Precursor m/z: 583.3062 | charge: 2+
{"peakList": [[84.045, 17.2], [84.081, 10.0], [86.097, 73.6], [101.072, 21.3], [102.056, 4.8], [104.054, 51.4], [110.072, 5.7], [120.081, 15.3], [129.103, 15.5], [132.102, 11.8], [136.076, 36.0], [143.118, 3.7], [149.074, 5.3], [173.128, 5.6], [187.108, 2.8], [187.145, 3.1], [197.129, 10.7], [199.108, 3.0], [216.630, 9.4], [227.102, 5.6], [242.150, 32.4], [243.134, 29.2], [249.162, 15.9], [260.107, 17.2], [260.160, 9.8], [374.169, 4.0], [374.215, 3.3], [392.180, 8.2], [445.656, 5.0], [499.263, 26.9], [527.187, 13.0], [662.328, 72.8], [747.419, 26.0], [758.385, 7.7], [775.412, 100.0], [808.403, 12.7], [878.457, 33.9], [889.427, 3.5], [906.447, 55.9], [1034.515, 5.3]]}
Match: QRVDYIMQL, almost certain, 99%
Chemical formula: C51H84N14O15S; Error: +1.5 ppm; Source protein: Ubiquitin carboxyl-terminal hydrolase 5 (USP5, P45974); Position in protein: 481-489; Precursor neutral mass: 1164.598 Da
Ion assignments:
132.102,y1 +L
260.160,y2 +Q
499.263,b4
662.328,b5 +Y
775.412,b6 +I
906.447,b7 +M
1034.515,b8 +Q
242.150,y2-H2O
243.134,y2-NH3
374.169,y3-NH3
758.385,b6-NH3
889.427,b7-NH3
101.072,a1
747.419,a6
878.457,a7
260.107,internal MQ
392.180,internal DYI
84.045,Q-NH3 immonium
86.097,L/I immonium
104.054,M immonium
136.076,Y immonium

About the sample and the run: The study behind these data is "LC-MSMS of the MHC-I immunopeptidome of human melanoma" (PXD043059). Taxonomy: Homo sapiens. Recorded for this sample: extract: MHC class I immunoprecipitated peptides. The peptides under study were measured in the absence of a protease digestion step. The spectra were recorded on orbitrap.